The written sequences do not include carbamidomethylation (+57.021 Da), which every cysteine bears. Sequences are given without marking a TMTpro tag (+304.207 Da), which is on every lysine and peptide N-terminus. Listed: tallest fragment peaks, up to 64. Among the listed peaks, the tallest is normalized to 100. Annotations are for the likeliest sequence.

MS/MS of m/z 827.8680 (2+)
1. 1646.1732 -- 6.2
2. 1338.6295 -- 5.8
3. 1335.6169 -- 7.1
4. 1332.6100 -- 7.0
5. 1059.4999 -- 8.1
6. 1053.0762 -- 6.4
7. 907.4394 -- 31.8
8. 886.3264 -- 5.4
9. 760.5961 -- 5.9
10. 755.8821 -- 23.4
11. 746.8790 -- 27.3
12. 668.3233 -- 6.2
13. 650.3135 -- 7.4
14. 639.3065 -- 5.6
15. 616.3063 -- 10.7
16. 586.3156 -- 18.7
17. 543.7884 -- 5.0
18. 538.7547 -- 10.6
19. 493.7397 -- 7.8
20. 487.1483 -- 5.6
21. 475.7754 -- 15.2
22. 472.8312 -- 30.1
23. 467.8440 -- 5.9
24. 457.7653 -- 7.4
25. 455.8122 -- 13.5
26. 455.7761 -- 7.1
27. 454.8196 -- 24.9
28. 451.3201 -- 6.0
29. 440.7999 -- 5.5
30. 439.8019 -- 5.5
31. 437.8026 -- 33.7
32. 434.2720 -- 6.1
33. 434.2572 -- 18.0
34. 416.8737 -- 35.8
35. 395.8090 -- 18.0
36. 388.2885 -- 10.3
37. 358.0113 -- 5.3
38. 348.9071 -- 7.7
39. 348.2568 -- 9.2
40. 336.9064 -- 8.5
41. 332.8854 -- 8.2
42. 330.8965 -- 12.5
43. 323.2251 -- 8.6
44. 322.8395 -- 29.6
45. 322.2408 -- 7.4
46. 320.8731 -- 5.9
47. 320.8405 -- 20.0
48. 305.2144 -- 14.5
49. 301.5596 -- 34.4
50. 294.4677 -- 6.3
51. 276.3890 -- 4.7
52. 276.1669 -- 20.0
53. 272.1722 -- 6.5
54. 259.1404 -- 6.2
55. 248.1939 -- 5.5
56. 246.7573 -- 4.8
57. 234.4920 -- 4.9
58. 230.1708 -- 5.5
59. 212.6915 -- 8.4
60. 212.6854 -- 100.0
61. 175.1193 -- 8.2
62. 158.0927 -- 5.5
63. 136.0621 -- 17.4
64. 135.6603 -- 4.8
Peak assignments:
mz,ion
175.1193,y1+ +R
276.1669,y2+ +T
616.3063,y6+
907.4394,y9+ +PGH
434.2572,b1+ +E
158.0927,y1-NH3+
259.1404,y2-NH3+
650.3135,b3-H3PO4+
305.2144,tag ion
Shortlist:
#1 EM(+15.99)S(+79.97)PGHGPGETR - good, 90%
Mods: oxidation on M2 and phosphorylation on S3 | Molecular formula: C58[13C]7H105N18[15N]2O26PS | Theoretical neutral mass: 1653.7143 Da | Share of listed intensity explained: 15% | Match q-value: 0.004

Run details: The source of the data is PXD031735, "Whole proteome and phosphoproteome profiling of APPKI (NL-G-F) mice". This sample is of Mus musculus origin. Enzymatic digestion was performed using trypsin. MS instrument: Q Exactive HF | fragmentation: HCD.